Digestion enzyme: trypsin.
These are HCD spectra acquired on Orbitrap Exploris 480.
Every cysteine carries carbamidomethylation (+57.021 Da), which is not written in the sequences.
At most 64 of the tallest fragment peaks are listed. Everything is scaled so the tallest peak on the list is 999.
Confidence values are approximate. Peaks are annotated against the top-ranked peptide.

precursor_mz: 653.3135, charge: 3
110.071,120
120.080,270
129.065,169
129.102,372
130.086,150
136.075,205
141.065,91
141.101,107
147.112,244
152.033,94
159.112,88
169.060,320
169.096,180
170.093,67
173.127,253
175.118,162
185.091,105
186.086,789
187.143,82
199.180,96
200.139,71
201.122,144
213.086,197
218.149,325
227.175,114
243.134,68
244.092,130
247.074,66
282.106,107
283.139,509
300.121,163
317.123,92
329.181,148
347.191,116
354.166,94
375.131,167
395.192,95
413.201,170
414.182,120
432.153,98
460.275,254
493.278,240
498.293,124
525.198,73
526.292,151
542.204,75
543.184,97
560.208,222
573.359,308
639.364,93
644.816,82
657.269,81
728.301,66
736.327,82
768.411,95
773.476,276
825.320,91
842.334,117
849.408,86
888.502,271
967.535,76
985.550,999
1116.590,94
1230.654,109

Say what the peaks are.
y1	147.112
y2	218.149
y3	347.191
y4	460.275
y5	573.359
y7	773.476
y8	888.502
y9	985.550
y9 2+	493.278
y10	1116.590
b2	186.086
b3	317.123
b4	432.153
b5	560.208
b6	657.269
b7	728.301
b8	842.334
y1-H2O	129.102
y1-NH3	130.086
y2-H2O	200.139
y2-NH3	201.122
y3-H2O	329.181
y9-H2O	967.535
b2-NH3	169.060
b5-H2O	542.204
b5-NH3	543.184
b8-NH3	825.320
internal PA-CO	141.101
internal PA	169.096
internal PD-CO	185.091
internal IL-CO	199.180
internal PD	213.086
internal IL	227.175
internal LE	243.134
internal DQ	244.092
internal MD	247.074
internal PAN	283.139
internal QMD	375.131
internal PDSI	413.201
internal PANM	414.182
internal PDSILL	639.364

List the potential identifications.
* GQMDQPANMPDSILLEAK, probability 99%

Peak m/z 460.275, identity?
The peak at m/z 460.275 comes from y4, that is, the last 4 residues (LEAK), charge 1+.